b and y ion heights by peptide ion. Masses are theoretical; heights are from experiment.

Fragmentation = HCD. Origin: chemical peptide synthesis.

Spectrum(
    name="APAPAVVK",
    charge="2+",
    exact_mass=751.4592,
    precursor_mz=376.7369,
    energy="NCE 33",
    masses=[147.113, 169.097, 240.134, 246.181, 257.173, 337.187, 341.218, 345.250, 416.287, 513.340, 584.377, 681.429],
    heights=[470, 809, 240, 240, 220, 120, 300, 120, 100, 999, 500, 120],
    ion=["y1", "b2", "b3", "y2", "y5^2", "b4", "y7^2", "y3", "y4", "y5", "y6", "y7"]
)

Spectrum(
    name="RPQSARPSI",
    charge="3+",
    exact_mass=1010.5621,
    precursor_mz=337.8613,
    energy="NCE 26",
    masses=[132.102, 191.614, 219.134, 254.161, 316.187, 348.699, 382.220, 397.225, 440.741, 469.252, 472.288, 540.289, 543.325, 630.357, 696.390],
    heights=[110, 100, 30, 999, 100, 150, 110, 50, 440, 50, 170, 20, 200, 330, 10],
    ion=["y1", "b3^2", "y2", "b2", "y3", "b6^2", "b3", "b7^2", "b8^2", "b4", "y4", "b5", "y5", "y6", "b6"]
)

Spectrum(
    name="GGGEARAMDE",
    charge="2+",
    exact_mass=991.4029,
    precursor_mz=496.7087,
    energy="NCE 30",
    masses=[115.050, 148.060, 172.072, 263.087, 301.114, 394.128, 423.182, 439.687, 468.198, 528.253, 599.290, 621.266, 692.303, 730.330, 821.346, 845.357, 878.367],
    heights=[250, 649, 200, 869, 110, 50, 50, 60, 70, 210, 200, 260, 999, 649, 150, 549, 360],
    ion=["b2", "y1", "b3", "y2", "b4", "y3", "b9^2", "y8^2", "y9^2", "b6", "b7", "y5", "y6", "b8", "y7", "b9", "y8"]
)

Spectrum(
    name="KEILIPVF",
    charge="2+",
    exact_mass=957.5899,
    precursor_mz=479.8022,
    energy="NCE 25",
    masses=[166.086, 258.145, 265.155, 299.202, 347.729, 362.207, 371.229, 475.292, 484.313, 597.397, 694.450, 793.518],
    heights=[579, 20, 50, 20, 290, 380, 60, 30, 90, 999, 60, 420],
    ion=["y1", "b2", "y2", "b5^2", "b6^2", "y3", "b3", "y4", "b4", "b5", "b6", "b7"]
)

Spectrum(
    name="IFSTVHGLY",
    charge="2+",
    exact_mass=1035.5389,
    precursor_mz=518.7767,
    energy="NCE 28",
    masses=[182.081, 261.160, 348.192, 462.235, 489.246, 588.314, 689.362, 742.388, 776.394, 855.472, 923.462],
    heights=[110, 280, 20, 30, 150, 40, 70, 70, 999, 50, 410],
    ion=["y1", "b2", "b3", "y8^2", "y4", "y5", "y6", "b7", "y7", "b8", "y8"]
)

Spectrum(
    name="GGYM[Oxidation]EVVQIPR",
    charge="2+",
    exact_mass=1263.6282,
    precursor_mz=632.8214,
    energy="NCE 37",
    masses=[115.050, 175.119, 272.172, 278.114, 385.256, 425.149, 513.314, 554.192, 612.383, 653.260, 711.451, 752.328, 840.494, 987.529],
    heights=[10, 170, 689, 400, 220, 100, 440, 60, 999, 30, 649, 10, 839, 70],
    ion=["b2", "y1", "y2", "b3", "y3", "b4", "y4", "b5", "y5", "b6", "y6", "b7", "y7", "y8"]
)

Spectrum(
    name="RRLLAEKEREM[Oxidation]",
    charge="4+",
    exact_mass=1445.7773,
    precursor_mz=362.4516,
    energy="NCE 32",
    masses=[157.108, 166.053, 213.650, 270.192, 305.711, 313.210, 332.870, 370.232, 384.904, 427.918, 434.280, 451.197, 498.801, 539.378, 580.240, 610.415, 708.334],
    heights=[260, 200, 140, 340, 689, 40, 80, 999, 240, 290, 420, 200, 110, 50, 260, 80, 70],
    ion=["b2^2", "y1", "b3^2", "b4^2", "b5^2", "b2", "b8^3", "b6^2", "b9^3", "b10^3", "b7^2", "y3", "b8^2", "b4", "y4", "b5", "y5"]
)

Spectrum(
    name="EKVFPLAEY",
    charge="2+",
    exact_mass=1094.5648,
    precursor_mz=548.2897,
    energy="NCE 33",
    masses=[182.081, 258.145, 301.171, 311.124, 357.213, 382.161, 495.245, 504.282, 592.298, 601.334, 714.419, 785.456, 914.498],
    heights=[999, 110, 40, 70, 160, 60, 20, 230, 280, 50, 140, 220, 130],
    ion=["y1", "b2", "b5^2", "y2", "b3", "y3", "y4", "b4", "y5", "b5", "b6", "b7", "b8"]
)

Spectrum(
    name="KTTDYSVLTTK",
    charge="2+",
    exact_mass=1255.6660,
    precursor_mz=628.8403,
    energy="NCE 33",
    masses=[147.113, 230.150, 248.160, 331.198, 349.208, 446.225, 462.292, 505.264, 561.361, 609.288, 648.393, 696.320, 795.388, 811.456, 908.472, 926.483, 1009.520, 1027.531, 1110.568, 1128.578],
    heights=[477, 386, 613, 91, 772, 182, 590, 23, 159, 45, 386, 136, 386, 522, 250, 386, 272, 999, 272, 976],
    ion=["y1", "b2", "y2", "b3", "y3", "b4", "y4", "b9^2", "y5", "b5", "y6", "b6", "b7", "y7", "b8", "y8", "b9", "y9", "b10", "y10"]
)

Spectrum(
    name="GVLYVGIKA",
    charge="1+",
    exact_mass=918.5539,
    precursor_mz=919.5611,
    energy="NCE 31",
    masses=[157.097, 218.150, 270.181, 331.234, 388.255, 433.245, 487.324, 532.313, 589.334, 650.387, 702.419],
    heights=[100, 400, 999, 170, 460, 619, 320, 130, 380, 220, 170],
    ion=["b2", "y2", "b3", "y3", "y4", "b4", "y5", "b5", "b6", "y6", "b7"]
)

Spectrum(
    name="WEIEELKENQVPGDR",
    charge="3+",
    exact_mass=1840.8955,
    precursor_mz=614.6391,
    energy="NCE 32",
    masses=[175.119, 222.614, 316.129, 347.167, 429.213, 444.220, 521.767, 529.264, 543.289, 558.256, 578.309, 586.285, 642.831, 671.347, 687.298, 707.352, 763.894, 785.390, 800.383, 828.415, 914.433, 1042.528, 1155.612, 1284.654, 1299.622],
    heights=[140, 60, 310, 40, 30, 999, 90, 50, 150, 10, 130, 30, 100, 60, 10, 190, 320, 140, 30, 130, 220, 100, 40, 30, 20],
    ion=["y1", "y4^2", "b2", "y3", "b3", "y4", "y9^2", "b8^2", "y5", "b4", "y10^2", "b9^2", "y11^2", "y6", "b5", "y12^2", "y13^2", "y7", "b6", "y14^2", "y8", "y9", "y10", "y11", "b10"]
)